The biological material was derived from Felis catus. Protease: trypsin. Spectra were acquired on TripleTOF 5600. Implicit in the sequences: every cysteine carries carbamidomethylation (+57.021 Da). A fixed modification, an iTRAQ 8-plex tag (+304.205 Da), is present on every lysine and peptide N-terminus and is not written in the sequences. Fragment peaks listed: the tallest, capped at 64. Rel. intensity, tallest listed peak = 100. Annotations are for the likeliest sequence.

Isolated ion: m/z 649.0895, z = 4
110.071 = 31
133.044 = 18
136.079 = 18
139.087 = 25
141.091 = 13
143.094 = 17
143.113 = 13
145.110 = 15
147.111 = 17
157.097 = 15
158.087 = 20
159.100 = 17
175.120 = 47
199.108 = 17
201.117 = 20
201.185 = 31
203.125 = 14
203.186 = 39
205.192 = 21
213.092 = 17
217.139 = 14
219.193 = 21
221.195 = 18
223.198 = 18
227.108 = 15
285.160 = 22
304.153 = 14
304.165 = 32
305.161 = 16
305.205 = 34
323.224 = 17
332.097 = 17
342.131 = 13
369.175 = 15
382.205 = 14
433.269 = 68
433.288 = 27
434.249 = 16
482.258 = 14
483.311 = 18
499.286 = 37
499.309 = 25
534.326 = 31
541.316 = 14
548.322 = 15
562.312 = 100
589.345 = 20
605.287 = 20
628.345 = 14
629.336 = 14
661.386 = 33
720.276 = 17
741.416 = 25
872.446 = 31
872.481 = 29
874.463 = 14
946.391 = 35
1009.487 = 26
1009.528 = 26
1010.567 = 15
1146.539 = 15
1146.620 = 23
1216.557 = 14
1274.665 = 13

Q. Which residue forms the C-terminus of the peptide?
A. Arginine, R.

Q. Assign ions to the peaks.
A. y1 +R (175.120) | y4 +PVQ (499.309) | y5 +E (628.345) | y6 +L (741.416) | y7 +M (872.481) | y8 +H (1009.528) | y10 +QH (1274.665) | b1 +Q (433.269) | b2 +E (562.312) | b3 +V (661.386) | a2 (534.326) | imm(H) (110.071) | imm(C(cam)) (133.044)

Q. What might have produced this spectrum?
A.
#1 QEVCGNLTLQHHMLEPVQR - 0.90

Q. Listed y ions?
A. y1, y4, y5, y6, y7, y8 and y10.

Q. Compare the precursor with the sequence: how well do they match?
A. Expected m/z 649.0875; deviation +3.1 ppm.

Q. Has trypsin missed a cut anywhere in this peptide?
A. Zero missed sites.

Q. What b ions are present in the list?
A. b1, b2 and b3.